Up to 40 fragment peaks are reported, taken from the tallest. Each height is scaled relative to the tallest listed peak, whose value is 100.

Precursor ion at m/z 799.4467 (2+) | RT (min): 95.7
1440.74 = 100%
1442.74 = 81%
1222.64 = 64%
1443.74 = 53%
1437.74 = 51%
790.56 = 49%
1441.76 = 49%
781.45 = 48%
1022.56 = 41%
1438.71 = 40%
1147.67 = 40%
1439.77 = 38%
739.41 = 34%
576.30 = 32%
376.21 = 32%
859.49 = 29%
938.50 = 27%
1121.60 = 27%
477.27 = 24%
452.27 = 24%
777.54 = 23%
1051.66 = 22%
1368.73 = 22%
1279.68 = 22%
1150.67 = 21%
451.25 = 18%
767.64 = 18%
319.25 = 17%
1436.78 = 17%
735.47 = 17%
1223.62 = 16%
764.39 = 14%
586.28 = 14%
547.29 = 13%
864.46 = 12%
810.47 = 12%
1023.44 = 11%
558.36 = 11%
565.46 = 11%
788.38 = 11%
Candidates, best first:
1) [+304.2071]-ATVYAQLVESGR (99%)
PTMs: a TMTpro tag on the N-terminus | Calculated mass: 1596.8796 Da | Mass error: -0.5 ppm | Share of listed intensity explained: 43% | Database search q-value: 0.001 | Organism: Homo sapiens | Neutral mass: 1596.879 Da | Stretches of unproven order: S10-R12
Fragment matches:
1440.74 = 100% <?>
1442.74 = 81% <?>
1222.64 = 64% <y11>
1443.74 = 53% <?>
1437.74 = 51% <?>
790.56 = 49% <parent-H2O++>
1441.76 = 49% <?>
781.45 = 48% <?>
1022.56 = 41% <y9>
1438.71 = 40% <?>
1147.67 = 40% <?>
1439.77 = 38% <?>
739.41 = 34% <b4>
576.30 = 32% <b3>
376.21 = 32% <b1>
859.49 = 29% <y8>
938.50 = 27% <b6>
1121.60 = 27% <y10>
477.27 = 24% <b2>
452.27 = 24% <?>
777.54 = 23% <?>
1051.66 = 22% <b7>
1368.73 = 22% <?>
1279.68 = 22% <b9>
1150.67 = 21% <b8>
451.25 = 18% <?>
767.64 = 18% <?>
319.25 = 17% <y3>
1436.78 = 17% <?>
735.47 = 17% <?>
1223.62 = 16% <y11 isotope>
764.39 = 14% <?>
586.28 = 14% <?>
547.29 = 13% <y5>
864.46 = 12% <?>
810.47 = 12% <b5>
1023.44 = 11% <y9 isotope>
558.36 = 11% <b3-H2O>
565.46 = 11% <?>
788.38 = 11% <y7>

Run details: The sample was taken from Homo sapiens. Experimental condition: strain: HEK293; material: streptavidin pulldown of cell lysate; extract: biotinylated proteins (BASU proximity labelling, streptavidin enrichment); mixed conditions: ZIKV sfRNA-BoxB or control RNA motif, Zika virus or mock infection. Peptides were produced with trypsin as the protease. The fragmentation method was CID, and the measurements were made on Q Exactive HF. Fragment tolerance: 0.5 m/z.